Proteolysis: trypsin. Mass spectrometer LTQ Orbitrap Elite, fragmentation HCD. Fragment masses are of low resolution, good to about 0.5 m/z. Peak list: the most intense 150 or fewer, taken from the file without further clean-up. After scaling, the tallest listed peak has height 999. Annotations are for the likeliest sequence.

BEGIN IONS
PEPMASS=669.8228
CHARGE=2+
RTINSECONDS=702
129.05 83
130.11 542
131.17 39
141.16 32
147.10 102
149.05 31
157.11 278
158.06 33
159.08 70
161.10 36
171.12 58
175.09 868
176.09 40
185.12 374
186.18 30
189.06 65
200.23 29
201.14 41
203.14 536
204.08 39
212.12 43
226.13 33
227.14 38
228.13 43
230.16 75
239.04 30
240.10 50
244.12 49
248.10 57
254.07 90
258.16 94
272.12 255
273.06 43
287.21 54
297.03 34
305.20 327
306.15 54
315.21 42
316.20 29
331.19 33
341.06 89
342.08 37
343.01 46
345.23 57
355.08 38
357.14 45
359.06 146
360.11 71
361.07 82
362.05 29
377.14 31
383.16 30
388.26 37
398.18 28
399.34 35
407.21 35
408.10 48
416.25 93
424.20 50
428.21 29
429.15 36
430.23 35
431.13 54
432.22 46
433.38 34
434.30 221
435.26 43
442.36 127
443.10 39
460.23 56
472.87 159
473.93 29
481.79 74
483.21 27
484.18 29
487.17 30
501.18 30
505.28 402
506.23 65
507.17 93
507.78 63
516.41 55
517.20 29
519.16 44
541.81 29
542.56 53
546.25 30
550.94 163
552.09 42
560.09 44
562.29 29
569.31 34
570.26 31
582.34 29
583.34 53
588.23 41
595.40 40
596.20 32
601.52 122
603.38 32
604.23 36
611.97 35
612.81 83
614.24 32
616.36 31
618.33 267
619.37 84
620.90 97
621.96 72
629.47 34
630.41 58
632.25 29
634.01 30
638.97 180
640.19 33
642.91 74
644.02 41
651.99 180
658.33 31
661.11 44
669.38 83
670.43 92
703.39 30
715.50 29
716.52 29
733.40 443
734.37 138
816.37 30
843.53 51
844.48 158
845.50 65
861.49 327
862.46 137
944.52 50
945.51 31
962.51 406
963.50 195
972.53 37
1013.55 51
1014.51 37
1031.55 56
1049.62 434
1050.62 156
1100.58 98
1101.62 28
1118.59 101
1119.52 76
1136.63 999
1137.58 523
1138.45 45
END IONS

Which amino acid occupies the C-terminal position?
Lysine, written K.

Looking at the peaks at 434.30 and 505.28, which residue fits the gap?
Peak-to-peak difference 70.98; matches alanine (A), residue mass 71.04.

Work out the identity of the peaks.
147.10: y1 +K, 248.10: y2 +T, 305.20: y3 +G, 434.30: y4 +E, 505.28: y5 +A, 618.33: y6 +L, 733.40: y7 +D, 861.49: y8 +Q, 962.51: y9 +T, 1049.62: y10 +S, 1136.63: y11 +S, 203.14: b2 +TT, 377.14: b4 +SS, 129.05: y1-H2O, 130.11: y1-NH3, 230.16: y2-H2O, 287.21: y3-H2O, 416.25: y4-H2O, 844.48: y8-NH3, 944.52: y9-H2O, 472.87: y9-H2O^2, 1031.55: y10-H2O, 1118.59: y11-H2O, 185.12: b2-H2O, 272.12: b3-H2O, 460.23: b5-H2O, 703.39: b7-H2O, 816.37: b8-H2O, 175.09: a2, 435.26: y4 isotope, 506.23: y5 isotope, 734.37: y7 isotope, 845.50: y8-NH3 isotope, 862.46: y8 isotope, 963.50: y9 isotope, 1050.62: y10 isotope, 1137.58: y11 isotope

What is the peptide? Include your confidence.
* TTSSTQDLAEGTK	99%

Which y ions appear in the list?
y1, y2, y3, y4, y5, y6, y7, y8, y9, y10 and y11.

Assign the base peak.
mz=1136.63; ion=y11; description=the last 11 residues (SSTQDLAEGTK), charge 1+

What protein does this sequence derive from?
cellulase (Ccel_0649, B8I7A6, Ruminiclostridium cellulolyticum), residues 423 to 435.

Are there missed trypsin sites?
No.